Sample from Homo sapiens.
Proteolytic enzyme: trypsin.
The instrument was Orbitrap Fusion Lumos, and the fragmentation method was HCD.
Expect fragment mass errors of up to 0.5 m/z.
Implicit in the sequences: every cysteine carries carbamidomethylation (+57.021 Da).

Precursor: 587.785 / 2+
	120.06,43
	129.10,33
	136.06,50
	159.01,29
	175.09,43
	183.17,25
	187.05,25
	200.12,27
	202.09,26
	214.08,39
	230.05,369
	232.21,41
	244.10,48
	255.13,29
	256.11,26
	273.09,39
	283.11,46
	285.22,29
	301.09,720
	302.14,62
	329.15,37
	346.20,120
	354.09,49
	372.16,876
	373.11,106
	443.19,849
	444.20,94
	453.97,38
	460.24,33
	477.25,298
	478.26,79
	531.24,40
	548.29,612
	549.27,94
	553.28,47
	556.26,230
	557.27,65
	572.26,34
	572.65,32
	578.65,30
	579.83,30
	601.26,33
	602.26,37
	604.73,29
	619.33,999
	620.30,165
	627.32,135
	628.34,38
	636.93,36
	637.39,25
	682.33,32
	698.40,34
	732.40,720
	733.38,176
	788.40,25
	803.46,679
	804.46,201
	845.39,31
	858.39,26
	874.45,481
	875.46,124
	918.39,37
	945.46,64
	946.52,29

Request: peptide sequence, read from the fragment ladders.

Since the precursor at m/z 587.785 has charge 2+, its neutral mass is 1173.555 Da.

The y ions, taken from the C-terminus, build up from water plus a proton (19.018):
y1 175.09: +156.07 = R
y2 232.21: +57.12 = G
y3 346.20: +113.99 = N
y4 477.25: +131.05 = M
y5 548.29: +71.04 = A
y6 619.33: +71.04 = A
y7 732.40: +113.07 = L/I
y8 803.46: +71.06 = A
y9 874.45: +70.99 = A
y10 945.46: +71.01 = A
From the last y ion up to MH+: 229.10 = possibly D + N, or K/Q + T

b ions: N-terminus first, starting mass one proton (1.007):
b? 159.01: +158.00 = possibly A + S, or G + T
b? 230.05: +71.04 = A
b? 301.09: +71.04 = A
b? 372.16: +71.07 = A
b? 443.19: +71.03 = A
b? 556.26: +113.07 = L/I
b? 627.32: +71.06 = A
b? 698.40: +71.08 = A

That gives [gap 158.00]AAAALAAMNGR; these steps do not settle the rest. Each L may be isoleucine.

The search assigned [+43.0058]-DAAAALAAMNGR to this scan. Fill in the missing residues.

[+43.0058]-D accounts for the 158.00 gap (calc. 158.033).
Its calculated mass is 1173.556 Da, and the precursor gives 1173.555.

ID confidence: strong
Annotation: b1 159.01 | y1 175.09 | a2 202.09 | b2 230.05 | y2 232.21 | a3 273.09 | b3-H2O 283.11 | b3 301.09 | y3-NH3 329.15 | y3 346.20 | b4-H2O 354.09 | b4 372.16 | b4 iso1 373.11 | b5 443.19 | b5 iso1 444.20 | y4-NH3 460.24 | y4 477.25 | y4 iso1 478.26 | y5-NH3 531.24 | y5 548.29 | y5 iso1 549.27 | b6 556.26 | b6 iso1 557.27 | y6-H2O 601.26 | y6-NH3 602.26 | y6 619.33 | y6 iso1 620.30 | b7 627.32 | b7 iso1 628.34 | b8 698.40 | y7 732.40 | y7 iso1 733.38 | y8 803.46 | y8 iso1 804.46 | y9 874.45 | y9 iso1 875.46 | y10 945.46 | y10 iso1 946.52